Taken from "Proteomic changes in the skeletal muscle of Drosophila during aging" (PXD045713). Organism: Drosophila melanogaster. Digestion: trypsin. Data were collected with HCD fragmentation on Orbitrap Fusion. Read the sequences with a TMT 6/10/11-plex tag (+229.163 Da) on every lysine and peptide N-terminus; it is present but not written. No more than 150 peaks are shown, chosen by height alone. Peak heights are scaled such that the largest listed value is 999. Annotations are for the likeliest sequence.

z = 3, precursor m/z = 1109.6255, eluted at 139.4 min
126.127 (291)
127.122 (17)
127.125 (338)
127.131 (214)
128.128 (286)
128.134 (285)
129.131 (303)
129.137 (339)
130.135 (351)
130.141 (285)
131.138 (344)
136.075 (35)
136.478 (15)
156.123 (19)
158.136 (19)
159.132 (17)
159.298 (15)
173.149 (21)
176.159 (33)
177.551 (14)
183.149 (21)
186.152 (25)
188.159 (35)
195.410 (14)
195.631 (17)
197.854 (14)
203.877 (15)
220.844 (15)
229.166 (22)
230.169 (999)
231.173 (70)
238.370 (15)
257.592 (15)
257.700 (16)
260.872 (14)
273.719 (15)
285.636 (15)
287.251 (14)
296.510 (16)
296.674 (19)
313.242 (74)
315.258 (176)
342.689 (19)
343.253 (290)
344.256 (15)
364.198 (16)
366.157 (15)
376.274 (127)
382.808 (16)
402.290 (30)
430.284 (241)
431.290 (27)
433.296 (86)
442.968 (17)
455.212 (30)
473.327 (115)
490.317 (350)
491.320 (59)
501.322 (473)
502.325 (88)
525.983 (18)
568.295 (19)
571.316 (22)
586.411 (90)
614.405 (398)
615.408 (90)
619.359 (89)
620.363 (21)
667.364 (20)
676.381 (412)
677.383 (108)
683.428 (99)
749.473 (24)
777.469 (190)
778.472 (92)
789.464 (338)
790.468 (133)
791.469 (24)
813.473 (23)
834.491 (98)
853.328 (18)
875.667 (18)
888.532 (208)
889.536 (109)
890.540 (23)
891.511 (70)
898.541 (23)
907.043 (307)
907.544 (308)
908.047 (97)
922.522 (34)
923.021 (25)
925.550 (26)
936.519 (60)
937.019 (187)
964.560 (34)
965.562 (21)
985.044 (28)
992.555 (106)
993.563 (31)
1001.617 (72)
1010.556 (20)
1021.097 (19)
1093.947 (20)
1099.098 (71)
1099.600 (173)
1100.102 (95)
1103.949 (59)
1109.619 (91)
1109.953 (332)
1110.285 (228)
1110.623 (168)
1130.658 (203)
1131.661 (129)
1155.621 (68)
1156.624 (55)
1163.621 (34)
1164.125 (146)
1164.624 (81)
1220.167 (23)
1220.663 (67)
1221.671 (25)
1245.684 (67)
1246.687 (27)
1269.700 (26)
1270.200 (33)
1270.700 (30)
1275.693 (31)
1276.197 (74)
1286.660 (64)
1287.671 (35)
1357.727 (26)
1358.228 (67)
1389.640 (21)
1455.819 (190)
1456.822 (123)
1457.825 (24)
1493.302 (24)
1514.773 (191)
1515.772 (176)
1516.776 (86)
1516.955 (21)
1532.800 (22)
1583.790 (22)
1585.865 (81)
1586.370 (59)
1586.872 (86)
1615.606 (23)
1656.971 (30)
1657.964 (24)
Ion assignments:
376.274  y1
433.296  y2
490.317  y3
619.359  y4
676.381  y5
789.464  y6
888.532  y7
1001.617  y8
1130.658  y9
1245.684  y10
1455.819  y12
907.043  y13^2+
964.560  y14^2+
1021.097  y15^2+
1275.693  y20^2+
343.253  b1
430.284  b2
501.322  b3
614.405  b4
777.469  b5
834.491  b6
891.511  b7
992.555  b8
1155.621  b9
1286.660  b10
1514.773  b12
936.519  b13^2+
985.044  b14^2+
1099.098  b16^2+
1163.621  b17^2+
1220.167  b18^2+
1269.700  b19^2+
315.258  a1
402.290  a2
473.327  a3
586.411  a4
749.473  a5
1103.949  parent-17^3+
1109.619  parent^3+
455.212  internal PIDE
568.295  internal PIDEI
667.364  internal PIDEIV
683.428  internal LDKP
136.075  immonium Y
230.169  tag ion
126.127  tag reporter
127.122  tag reporter
127.125  tag reporter
127.131  tag reporter
128.128  tag reporter
128.134  tag reporter
129.131  tag reporter
129.137  tag reporter
130.135  tag reporter
130.141  tag reporter
131.138  tag reporter
231.173  tag ion isotope
344.256  b1 isotope
431.290  b2 isotope
491.320  y3 isotope
502.325  b3 isotope
615.408  b4 isotope
620.363  y4 isotope
677.383  y5 isotope
778.472  b5 isotope
790.468  y6 isotope
791.469  y6 2nd isotope
889.536  y7 isotope
890.540  y7 2nd isotope
907.544  y13^2+ isotope
908.047  y13^2+ 2nd isotope
993.563  b8 isotope
1099.600  b16^2+ isotope
1100.102  b16^2+ 2nd isotope
1109.953  parent^3+ isotope
1110.285  parent^3+ 2nd isotope
1110.623  parent^3+ 3rd isotope
1131.661  y9 isotope
1156.624  b9 isotope
1246.687  y10 isotope
1270.200  b19^2+ isotope
1270.700  b19^2+ 2nd isotope
1276.197  y20^2+ isotope
1287.671  b10 isotope
1456.822  y12 isotope
1457.825  y12 2nd isotope
1515.772  b12 isotope
1516.776  b12 2nd isotope
Ranking:
1. LSAIYGGTYMLDKPIDEIVLGEGGK [99%]
Mods: only the fixed ones
Mass error: +2.8 ppm
Intensity explained: 87%
Bonds covered: 24 of 24
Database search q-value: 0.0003
From protein: Rab GDP dissociation inhibitor (Gdi, Q24349)
Protein's organism: Drosophila melanogaster
Measured neutral mass: 3325.855 Da
Residues the ladder does not order: none